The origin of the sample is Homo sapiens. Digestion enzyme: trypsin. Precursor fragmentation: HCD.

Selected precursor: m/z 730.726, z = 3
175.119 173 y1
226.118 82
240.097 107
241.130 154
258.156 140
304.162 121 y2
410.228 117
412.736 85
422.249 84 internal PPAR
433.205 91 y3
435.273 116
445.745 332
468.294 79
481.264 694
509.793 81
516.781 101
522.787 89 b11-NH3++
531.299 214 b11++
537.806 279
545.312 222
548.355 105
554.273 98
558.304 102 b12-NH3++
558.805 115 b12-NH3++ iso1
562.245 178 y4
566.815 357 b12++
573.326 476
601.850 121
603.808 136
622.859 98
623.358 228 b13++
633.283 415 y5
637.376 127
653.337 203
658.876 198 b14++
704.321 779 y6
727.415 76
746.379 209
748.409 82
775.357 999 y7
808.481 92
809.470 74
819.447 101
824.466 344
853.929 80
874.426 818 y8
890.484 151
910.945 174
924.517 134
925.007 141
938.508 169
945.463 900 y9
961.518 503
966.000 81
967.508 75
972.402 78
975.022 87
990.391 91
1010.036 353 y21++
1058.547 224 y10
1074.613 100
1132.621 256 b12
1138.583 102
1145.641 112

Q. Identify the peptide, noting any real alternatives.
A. [Carbamyl]-KPPARPSAAAAAIAVAAAEEER
Probability correct: 0.99

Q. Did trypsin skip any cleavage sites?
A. None present.

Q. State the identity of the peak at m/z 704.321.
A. m/z 704.321 is y6: the last 6 residues (AAEEER), charge 1+.

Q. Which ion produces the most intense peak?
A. At m/z 775.357 the ion is y7, which denotes the last 7 residues (AAAEEER), charge 1+.